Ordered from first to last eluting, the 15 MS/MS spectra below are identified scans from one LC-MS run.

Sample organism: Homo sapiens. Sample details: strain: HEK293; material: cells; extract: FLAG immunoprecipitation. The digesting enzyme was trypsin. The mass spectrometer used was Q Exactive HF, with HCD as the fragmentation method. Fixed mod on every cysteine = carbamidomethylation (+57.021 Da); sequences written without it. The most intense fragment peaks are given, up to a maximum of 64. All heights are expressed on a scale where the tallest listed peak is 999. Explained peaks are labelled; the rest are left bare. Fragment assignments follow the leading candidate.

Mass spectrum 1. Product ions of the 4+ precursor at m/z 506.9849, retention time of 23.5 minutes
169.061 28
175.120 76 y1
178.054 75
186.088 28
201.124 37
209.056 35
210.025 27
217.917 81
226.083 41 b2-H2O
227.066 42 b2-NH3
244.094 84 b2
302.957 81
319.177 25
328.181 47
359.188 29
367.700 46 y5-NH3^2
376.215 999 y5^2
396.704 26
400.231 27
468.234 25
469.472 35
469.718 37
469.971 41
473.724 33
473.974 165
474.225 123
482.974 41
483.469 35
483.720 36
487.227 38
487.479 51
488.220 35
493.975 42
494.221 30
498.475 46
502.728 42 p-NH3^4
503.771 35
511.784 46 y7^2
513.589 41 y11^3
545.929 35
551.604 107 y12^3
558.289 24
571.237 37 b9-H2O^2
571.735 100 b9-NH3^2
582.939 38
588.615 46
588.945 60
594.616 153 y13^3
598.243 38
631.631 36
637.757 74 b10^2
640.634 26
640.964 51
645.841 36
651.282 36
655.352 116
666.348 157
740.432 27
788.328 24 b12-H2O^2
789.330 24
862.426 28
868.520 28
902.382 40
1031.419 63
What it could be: {"DQENHYTDRDYRKER": "high, 90%"}
Theoretical neutral mass: 2023.9096 Da
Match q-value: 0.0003
Protein: Nuclear speckle splicing regulatory protein 1 (NSRP1, Q9H0G5)
Residues: 327-341
Species: Homo sapiens
Precursor neutral mass: 2023.910 Da

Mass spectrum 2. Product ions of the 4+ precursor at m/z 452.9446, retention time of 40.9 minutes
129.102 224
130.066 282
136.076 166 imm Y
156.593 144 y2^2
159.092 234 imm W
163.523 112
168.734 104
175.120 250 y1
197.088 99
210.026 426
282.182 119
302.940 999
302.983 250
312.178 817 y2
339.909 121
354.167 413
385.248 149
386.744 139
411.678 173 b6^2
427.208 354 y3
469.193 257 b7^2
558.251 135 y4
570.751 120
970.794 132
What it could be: {"DYRYHSDWQMDHR": "very high, 99%"}
Theoretical neutral mass: 1807.7485 Da
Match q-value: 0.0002
Protein: Chromodomain-helicase-DNA-binding protein 1 (CHD1, O14646)
Residues: 1657-1669
Species: Homo sapiens
Precursor neutral mass: 1807.749 Da

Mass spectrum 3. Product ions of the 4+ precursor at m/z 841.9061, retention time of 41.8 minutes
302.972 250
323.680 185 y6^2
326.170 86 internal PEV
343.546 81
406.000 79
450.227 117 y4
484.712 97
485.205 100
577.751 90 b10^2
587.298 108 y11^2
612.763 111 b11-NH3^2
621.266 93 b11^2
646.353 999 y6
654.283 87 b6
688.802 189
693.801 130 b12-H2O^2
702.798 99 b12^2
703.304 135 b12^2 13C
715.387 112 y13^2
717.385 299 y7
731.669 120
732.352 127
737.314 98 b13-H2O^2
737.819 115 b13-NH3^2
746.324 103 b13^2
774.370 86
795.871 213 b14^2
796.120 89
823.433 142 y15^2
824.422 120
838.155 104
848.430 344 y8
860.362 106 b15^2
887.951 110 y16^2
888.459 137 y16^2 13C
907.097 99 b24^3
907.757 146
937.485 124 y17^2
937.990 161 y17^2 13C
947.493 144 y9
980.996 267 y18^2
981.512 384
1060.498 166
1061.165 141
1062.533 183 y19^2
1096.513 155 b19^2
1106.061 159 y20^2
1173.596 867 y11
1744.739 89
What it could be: {"SVSHENKEQDSYSVESEKKPEVMAPVSSTR": "high, 90%"}
Theoretical neutral mass: 3363.5889 Da
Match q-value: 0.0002
Protein: Histone acetyltransferase KAT6A (KAT6A, Q92794)
Residues: 816-845
Species: Homo sapiens
Precursor neutral mass: 3363.595 Da

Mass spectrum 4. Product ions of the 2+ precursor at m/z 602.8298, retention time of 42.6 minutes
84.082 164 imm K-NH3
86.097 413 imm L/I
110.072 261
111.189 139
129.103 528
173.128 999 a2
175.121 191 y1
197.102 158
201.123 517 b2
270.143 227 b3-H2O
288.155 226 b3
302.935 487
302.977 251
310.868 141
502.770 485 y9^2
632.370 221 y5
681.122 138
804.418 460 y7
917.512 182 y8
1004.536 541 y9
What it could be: {"SLSLGDKEISR": "very high, 99%"}
Theoretical neutral mass: 1203.6459 Da
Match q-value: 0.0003
Protein: Synergin gamma (SYNRG, Q9UMZ2)
Residues: 1073-1083
Species: Homo sapiens
Precursor neutral mass: 1203.645 Da

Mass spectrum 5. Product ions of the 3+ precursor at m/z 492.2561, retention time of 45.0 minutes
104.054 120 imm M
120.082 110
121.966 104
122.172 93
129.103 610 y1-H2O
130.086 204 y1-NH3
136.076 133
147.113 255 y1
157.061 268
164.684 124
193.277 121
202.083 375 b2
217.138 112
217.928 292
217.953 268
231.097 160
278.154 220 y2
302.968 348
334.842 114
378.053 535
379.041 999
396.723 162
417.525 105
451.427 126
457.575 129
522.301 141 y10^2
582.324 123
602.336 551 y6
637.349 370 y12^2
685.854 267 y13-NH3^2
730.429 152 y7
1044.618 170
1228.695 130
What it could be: {"SNTEEALKGGPLMK": "high, 90%"}
Theoretical neutral mass: 1473.7497 Da
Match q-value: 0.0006
Protein: A-kinase anchor protein 13 (AKAP13, Q12802)
Residues: 2409-2422
Species: Homo sapiens
Precursor neutral mass: 1473.746 Da

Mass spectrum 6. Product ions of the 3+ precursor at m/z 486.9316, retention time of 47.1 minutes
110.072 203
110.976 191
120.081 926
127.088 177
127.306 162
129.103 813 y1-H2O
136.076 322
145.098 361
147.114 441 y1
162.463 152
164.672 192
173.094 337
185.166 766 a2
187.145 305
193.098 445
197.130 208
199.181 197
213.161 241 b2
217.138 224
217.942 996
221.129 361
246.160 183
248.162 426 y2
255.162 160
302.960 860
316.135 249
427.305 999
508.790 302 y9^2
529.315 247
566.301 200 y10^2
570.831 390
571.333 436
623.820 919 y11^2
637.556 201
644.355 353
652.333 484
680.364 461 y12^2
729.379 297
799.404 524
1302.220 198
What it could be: {"VLDDVSIRSPETK": "very high, 99%"}
Theoretical neutral mass: 1457.7726 Da
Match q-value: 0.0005
Protein: Nucleosome-remodeling factor subunit BPTF (BPTF, Q12830)
Residues: 1292-1304
Species: Homo sapiens
Precursor neutral mass: 1457.773 Da

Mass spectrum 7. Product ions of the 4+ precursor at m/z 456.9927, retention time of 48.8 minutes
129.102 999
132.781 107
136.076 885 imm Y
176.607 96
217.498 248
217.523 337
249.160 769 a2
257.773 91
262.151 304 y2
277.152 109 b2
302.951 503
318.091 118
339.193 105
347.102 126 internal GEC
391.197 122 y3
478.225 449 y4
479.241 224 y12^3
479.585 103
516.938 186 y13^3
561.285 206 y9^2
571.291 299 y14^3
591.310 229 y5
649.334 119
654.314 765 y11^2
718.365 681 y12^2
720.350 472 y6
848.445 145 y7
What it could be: {"IYLKGECLKEISESR": "very high, 99%"}
Theoretical neutral mass: 1823.9451 Da
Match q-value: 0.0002
Protein: Nucleosome-remodeling factor subunit BPTF (BPTF, Q12830)
Residues: 1542-1556
Species: Homo sapiens
Precursor neutral mass: 1823.942 Da

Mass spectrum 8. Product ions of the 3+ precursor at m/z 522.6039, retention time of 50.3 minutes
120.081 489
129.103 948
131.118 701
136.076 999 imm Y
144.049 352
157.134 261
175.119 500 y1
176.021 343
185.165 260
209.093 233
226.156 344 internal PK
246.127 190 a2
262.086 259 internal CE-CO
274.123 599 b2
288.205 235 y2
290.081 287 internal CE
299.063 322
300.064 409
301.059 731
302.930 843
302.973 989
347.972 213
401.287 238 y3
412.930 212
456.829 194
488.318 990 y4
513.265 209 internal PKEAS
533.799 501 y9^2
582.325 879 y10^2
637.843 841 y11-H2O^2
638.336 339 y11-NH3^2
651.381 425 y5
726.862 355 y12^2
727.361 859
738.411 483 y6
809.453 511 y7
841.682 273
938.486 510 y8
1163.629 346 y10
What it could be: {"LCEPKEASYSLIR": "very high, 99%"}
Theoretical neutral mass: 1564.7919 Da
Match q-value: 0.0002
Protein: Heterochromatin protein 1-binding protein 3 (HP1BP3, Q5SSJ5)
Residues: 270-282
Species: Homo sapiens
Precursor neutral mass: 1564.790 Da

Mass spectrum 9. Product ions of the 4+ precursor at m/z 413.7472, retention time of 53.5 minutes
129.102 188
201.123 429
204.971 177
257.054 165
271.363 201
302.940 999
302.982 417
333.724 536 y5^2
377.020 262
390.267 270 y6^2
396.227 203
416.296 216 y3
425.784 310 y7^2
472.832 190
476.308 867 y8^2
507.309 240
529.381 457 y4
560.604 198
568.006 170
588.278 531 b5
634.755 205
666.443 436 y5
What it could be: {"CKELGITALHIKLR": "very high, 99%"}
Theoretical neutral mass: 1650.9603 Da
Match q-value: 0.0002
Protein: Small ribosomal subunit protein uS11 (RPS14, P62263)
Residues: 85-98
Species: Homo sapiens
Precursor neutral mass: 1650.960 Da

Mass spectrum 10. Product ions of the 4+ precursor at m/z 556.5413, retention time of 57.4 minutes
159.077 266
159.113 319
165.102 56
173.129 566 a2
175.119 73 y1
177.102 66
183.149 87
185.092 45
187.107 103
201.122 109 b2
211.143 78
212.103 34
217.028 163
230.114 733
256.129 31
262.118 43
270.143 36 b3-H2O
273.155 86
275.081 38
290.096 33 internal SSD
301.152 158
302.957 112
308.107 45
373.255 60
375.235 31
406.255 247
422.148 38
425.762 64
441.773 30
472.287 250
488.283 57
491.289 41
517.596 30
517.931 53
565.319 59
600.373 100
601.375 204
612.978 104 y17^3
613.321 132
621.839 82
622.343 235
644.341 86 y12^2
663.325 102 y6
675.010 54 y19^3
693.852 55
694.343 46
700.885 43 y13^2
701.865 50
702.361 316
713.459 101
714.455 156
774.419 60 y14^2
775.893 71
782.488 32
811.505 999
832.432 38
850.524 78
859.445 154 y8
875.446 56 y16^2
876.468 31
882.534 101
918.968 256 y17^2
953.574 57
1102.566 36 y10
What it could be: {"SLSVSSDFLGKDKPVSCGLAR": "very high, 99%"}
Theoretical neutral mass: 2222.1365 Da
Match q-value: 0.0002
Protein: Girdin (CCDC88A, Q3V6T2)
Residues: 1713-1733
Species: Homo sapiens
Precursor neutral mass: 2222.136 Da
Further peaks fit a co-eluting peptide: TGAAPIIDVVR [z=2] - b2 159.077, b3 230.114, b4 301.152, y3 373.255, y4 488.283, y7 811.505, y8 882.534, y9 953.574

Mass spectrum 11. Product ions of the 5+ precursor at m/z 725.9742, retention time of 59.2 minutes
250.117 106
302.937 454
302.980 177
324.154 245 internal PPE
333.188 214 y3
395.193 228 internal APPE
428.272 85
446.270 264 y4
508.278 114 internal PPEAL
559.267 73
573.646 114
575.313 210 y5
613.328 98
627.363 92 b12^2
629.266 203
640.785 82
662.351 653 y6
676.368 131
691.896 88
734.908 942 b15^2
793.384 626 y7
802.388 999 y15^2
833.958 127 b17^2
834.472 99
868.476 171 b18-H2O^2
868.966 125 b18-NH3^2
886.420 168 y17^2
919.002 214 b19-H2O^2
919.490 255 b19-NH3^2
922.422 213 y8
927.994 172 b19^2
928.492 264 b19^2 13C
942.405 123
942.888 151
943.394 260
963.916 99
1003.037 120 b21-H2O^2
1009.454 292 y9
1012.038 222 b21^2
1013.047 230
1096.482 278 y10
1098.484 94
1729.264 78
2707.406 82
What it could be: {"KKQLVKAEAEAGAGSPTSTPAPPEALSSEMSELSAR": "high, 90%"}
Theoretical neutral mass: 3624.8305 Da
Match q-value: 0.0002
Protein: Calmodulin-regulated spectrin-associated protein 3 (CAMSAP3, Q9P1Y5)
Residues: 571-606
Species: Homo sapiens
Precursor neutral mass: 3624.835 Da

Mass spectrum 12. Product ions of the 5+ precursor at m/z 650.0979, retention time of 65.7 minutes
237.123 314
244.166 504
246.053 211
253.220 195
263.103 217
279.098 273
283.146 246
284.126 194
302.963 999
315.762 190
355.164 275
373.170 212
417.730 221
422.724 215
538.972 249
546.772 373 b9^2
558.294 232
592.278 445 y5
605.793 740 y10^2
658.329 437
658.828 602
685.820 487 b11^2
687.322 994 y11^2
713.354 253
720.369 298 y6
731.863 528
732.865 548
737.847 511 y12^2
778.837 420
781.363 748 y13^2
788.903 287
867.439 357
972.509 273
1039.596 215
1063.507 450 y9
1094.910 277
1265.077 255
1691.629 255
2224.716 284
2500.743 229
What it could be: {"KLKEMFDAEYDEGESTYFDDLKGEMQK": "high, 90%"}
Theoretical neutral mass: 3245.4421 Da
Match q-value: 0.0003
Protein: Ribosome biogenesis protein BMS1 homolog (BMS1, Q14692)
Residues: 831-857
Species: Homo sapiens
Precursor neutral mass: 3245.453 Da

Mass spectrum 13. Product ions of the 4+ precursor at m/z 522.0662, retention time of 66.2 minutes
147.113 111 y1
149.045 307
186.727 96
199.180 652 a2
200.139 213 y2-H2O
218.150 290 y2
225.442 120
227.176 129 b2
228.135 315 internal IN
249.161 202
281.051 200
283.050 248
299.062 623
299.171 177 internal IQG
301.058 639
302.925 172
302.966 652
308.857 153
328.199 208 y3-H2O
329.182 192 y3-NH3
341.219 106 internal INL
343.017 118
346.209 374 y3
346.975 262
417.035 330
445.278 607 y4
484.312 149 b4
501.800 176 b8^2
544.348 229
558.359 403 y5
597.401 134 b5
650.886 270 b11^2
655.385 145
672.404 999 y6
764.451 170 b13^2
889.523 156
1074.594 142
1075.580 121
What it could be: {"LIKEIKNYIQGINLVQAK": "very high, 99%"}
Theoretical neutral mass: 2084.2358 Da
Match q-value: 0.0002
Protein: Large ribosomal subunit protein bL12m (MRPL12, P52815)
Residues: 145-162
Species: Homo sapiens
Precursor neutral mass: 2084.236 Da

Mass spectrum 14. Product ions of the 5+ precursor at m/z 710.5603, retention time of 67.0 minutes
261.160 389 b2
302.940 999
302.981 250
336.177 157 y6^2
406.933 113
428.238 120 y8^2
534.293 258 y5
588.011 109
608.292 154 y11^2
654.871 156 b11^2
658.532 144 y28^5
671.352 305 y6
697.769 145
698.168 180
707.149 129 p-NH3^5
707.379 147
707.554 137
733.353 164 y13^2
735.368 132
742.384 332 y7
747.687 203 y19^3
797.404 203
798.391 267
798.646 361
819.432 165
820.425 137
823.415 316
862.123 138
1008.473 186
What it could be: {"FLVHNVKELEVLLM[Oxidation]CNKSYCAEIAHNVSSK": "high, 90%"}
Theoretical neutral mass: 3547.7626 Da
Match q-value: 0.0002
Protein: Large ribosomal subunit protein eL32 (RPL32, P62910)
Residues: 77-106
Species: Homo sapiens
Precursor neutral mass: 3547.765 Da

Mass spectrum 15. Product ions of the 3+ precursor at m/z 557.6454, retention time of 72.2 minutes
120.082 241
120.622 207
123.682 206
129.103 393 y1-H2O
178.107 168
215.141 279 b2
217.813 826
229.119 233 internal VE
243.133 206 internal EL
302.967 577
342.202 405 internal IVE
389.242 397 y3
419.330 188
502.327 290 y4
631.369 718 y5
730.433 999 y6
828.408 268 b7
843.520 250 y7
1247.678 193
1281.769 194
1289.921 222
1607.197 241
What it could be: {"LTVQEEQIVELIEK": "high, 90%"}
Theoretical neutral mass: 1669.9138 Da
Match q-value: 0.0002
Protein: Kinesin-like protein KIF11 (KIF11, P52732)
Residues: 412-425
Species: Homo sapiens
Precursor neutral mass: 1669.914 Da